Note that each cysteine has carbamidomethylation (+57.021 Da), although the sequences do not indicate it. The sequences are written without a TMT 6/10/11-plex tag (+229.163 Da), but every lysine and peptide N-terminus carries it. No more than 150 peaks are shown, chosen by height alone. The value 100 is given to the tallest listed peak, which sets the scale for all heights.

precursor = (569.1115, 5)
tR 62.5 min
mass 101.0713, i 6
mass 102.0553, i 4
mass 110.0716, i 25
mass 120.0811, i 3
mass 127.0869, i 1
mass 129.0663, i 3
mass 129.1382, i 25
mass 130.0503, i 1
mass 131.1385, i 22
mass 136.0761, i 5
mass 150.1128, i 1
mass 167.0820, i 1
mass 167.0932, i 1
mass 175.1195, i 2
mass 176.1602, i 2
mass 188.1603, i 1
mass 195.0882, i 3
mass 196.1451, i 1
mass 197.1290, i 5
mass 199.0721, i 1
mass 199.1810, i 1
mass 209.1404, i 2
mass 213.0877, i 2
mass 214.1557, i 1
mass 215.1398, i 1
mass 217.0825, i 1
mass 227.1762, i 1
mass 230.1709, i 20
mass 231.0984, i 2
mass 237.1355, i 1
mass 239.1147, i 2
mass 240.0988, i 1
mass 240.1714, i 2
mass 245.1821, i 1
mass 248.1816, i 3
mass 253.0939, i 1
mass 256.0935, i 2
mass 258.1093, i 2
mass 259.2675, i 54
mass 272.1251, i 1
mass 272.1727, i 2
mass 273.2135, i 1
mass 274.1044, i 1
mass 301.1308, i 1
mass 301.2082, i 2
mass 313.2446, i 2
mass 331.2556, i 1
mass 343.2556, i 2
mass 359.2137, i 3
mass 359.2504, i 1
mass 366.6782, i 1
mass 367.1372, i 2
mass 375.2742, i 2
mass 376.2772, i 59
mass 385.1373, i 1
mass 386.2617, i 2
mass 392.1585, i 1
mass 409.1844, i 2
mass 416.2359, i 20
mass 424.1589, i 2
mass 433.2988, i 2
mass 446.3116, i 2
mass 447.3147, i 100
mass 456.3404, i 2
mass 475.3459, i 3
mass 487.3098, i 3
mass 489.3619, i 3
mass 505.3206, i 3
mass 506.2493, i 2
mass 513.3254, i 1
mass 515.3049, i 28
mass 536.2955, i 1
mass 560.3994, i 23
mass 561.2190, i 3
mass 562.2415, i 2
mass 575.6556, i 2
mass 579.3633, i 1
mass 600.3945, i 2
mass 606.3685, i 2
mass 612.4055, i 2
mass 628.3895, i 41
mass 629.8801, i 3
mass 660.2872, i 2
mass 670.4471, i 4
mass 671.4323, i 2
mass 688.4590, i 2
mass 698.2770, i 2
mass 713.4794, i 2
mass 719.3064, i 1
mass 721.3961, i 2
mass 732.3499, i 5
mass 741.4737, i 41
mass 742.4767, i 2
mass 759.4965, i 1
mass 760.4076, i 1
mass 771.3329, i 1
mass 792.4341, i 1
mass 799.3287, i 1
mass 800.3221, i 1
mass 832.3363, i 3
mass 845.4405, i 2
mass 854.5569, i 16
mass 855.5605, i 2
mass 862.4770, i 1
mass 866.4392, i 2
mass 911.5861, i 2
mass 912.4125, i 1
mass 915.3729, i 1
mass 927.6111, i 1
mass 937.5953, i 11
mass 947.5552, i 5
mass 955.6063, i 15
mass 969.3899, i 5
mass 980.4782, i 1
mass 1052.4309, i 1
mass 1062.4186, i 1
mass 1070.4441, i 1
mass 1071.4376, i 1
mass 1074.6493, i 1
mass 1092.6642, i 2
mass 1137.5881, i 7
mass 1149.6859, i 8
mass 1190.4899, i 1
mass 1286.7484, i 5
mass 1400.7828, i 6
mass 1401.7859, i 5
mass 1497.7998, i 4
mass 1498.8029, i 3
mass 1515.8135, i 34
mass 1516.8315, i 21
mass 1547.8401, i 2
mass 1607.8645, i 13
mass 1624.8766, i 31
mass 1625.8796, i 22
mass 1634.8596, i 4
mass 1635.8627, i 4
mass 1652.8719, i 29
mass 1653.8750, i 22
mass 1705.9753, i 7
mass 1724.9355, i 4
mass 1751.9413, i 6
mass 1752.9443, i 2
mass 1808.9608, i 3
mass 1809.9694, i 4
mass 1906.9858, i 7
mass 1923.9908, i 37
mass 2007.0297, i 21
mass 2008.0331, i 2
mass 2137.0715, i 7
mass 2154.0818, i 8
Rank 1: ADVILLTHGHNDHVGDTEQIAK
Assignment confidence: 0.99
Modifications: only the fixed ones
Elemental formula: C118[13C]8H203N33[15N]2O39
Calculated mass: 2840.5187 Da
Precursor mass error: +0.9 ppm
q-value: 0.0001
Observed mass: 2840.521 Da
Order taken from the database: T17-E18
Ion assignments:
y2	447.31
y1	376.28
b4	628.39
b5	741.47
b16	1923.99
b12	1515.81
a13	1624.88
b13	1652.87
b3	515.30
reporter	129.14
immonium H	110.07
y3	560.40
b13 13C	1653.88
reporter	131.14
a13 13C	1625.88
b17-H2O	2007.03
tag ion	230.17
b2	416.24
b6	854.56
b7	955.61
b7-H2O	937.60
b18	2154.08
b9	1149.69
b18-NH3	2137.07
immonium Q	101.07
b14	1751.94
b11	1400.78
b10	1286.75
b11 13C	1401.79
int(LT-H2O)	197.13
b13-NH3	1635.86
b15 13C	1809.97
b12-H2O	1497.80
immonium E	102.06
b13-H2O	1634.86
y4-H2O	670.45
int(HG)	195.09
a3	487.31
b15	1808.96
b12-H2O 13C	1498.80
y4-NH3	671.43
y4	688.46
a4	600.39
b14 13C	1752.94
b17-H2O 13C	2008.03
a5	713.48
int(HND)	367.14
b1	301.21
int(TH)	239.11
int(DHVG)	409.18
int(GHND)	424.16
b6 13C	855.56
int(TE-H2O)	213.09
y14-H2O²⁺	866.44
int(EQ)	258.11
int(GDT-H2O)	256.09
b5 13C	742.48
int(TE)	231.10
int(HV-CO)	209.14
b8	1092.66
int(HV)	237.14
int(EQ-H2O)	240.10
int(VGD)	272.13
int(HG-CO)	167.09
int(GDT)	274.10
int(IL-CO)	199.18
a1	273.21
a7	927.61
y1-NH3	359.25
int(IL)	227.18
int(LT)	215.14
int(DT-H2O)	199.07
int(DT)	217.08
int(DH)	253.09
b8-H2O	1074.65

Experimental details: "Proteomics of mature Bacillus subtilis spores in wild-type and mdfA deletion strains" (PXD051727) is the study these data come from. Source species: Bacillus subtilis PY79. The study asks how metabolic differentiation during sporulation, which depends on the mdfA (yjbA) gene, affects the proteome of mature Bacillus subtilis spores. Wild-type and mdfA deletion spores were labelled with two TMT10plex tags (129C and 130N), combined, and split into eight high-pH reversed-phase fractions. Conditions of this sample: strain: PY79; material: mature spores; extract: high pH reversed-phase peptide fraction; fraction: 3. Digestion of the proteins employed trypsin. Which instrument? Orbitrap Fusion.